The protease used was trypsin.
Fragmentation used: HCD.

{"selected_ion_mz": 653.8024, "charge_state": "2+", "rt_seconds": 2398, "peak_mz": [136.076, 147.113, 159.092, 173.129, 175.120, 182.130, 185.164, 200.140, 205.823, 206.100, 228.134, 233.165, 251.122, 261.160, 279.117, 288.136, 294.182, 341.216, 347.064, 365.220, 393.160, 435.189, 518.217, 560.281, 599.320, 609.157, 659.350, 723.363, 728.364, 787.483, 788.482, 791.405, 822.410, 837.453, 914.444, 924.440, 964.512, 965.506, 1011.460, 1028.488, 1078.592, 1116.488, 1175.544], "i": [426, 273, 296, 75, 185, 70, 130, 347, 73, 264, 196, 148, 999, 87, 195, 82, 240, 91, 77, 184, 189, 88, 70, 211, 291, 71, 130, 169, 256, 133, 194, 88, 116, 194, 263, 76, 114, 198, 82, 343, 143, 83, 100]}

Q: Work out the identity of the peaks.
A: 147.11 -> y1 | 294.18 -> y2 | 365.22 -> y3 | 599.32 -> y5 | 728.36 -> y6 | 914.44 -> y7 | 1028.49 -> y8 | 279.12 -> b2 | 393.16 -> b3 | 1011.46 -> y8-NH3 | 251.12 -> a2 | 435.19 -> internal ESFA | 159.09 -> W immonium

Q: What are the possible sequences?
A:
- MFNWESFAFK (confidence 0.99)

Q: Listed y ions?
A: y1, y2, y3, y5, y6, y7 and y8.

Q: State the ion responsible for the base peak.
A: The annotation at m/z 251.122 is a2, which stands for the first 2 residues (MF), charge 1+, minus CO.

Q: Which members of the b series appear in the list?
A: b2 and b3.